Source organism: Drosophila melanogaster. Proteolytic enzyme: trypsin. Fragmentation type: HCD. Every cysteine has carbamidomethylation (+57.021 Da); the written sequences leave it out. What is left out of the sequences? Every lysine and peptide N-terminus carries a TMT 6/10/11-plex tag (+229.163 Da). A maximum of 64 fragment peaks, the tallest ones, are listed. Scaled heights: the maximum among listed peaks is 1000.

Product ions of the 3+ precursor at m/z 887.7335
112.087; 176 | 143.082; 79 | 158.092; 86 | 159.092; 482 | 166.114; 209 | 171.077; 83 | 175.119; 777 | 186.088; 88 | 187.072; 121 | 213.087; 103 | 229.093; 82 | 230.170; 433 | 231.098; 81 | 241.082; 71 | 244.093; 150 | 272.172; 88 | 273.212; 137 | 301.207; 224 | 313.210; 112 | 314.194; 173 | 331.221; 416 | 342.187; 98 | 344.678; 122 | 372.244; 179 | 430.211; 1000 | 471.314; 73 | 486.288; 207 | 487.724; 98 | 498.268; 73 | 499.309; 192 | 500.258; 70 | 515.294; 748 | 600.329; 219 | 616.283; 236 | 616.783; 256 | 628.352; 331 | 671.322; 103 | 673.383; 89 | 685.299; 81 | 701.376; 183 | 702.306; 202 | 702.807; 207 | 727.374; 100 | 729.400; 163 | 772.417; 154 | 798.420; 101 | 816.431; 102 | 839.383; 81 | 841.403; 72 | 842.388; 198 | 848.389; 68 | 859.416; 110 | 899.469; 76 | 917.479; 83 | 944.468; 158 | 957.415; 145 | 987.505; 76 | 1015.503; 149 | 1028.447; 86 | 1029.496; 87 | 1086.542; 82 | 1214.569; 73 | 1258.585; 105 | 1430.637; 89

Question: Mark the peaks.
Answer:
- y8++, 430.211
- y1+, 175.119
- immonium W, 159.092
- intact tag, 230.170
- y2+, 331.221
- y11++ isotope, 616.783
- y11++, 616.283
- b1+, 301.207
- b4+, 600.329
- y2++, 166.114
- y13++ isotope, 702.807
- b3+, 486.288
- y13++, 702.306
- y8-NH3+, 842.388
- b5+, 701.376
- b2+, 372.244
- immonium R-NH3, 112.087
- y2-NH3+, 314.194
- b8+, 944.468
- b6+, 772.417
- int. ADG, 244.093
- b9+, 1015.503
- y9-NH3+, 957.415
- a1+, 273.212
- y6++, 344.678
- int. AD, 187.072
- y2-H2O+, 313.210
- y8+, 859.416
- b12+, 1258.585
- y6-NH3+, 671.322
- y9++, 487.724
- b14+, 1430.637
- a5+, 673.383
- int. AN, 186.088
- y1-NH3+, 158.092
- y10-NH3+, 1028.447
- int. NN, 229.093
- b10+, 1086.542
- int. AA, 143.082
- a9+, 987.505
- y8-H2O+, 841.403
- y4-NH3+, 500.258

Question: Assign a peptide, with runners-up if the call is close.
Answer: AANNTADGAAGDGDWADGNGNADRR
Reliability: high, 99%

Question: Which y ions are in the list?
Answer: y1, y2, y6, y8, y9, y11 and y13.

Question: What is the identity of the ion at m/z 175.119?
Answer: The m/z 175.119 peak is y1+, meaning the last residue (R), charge 1+.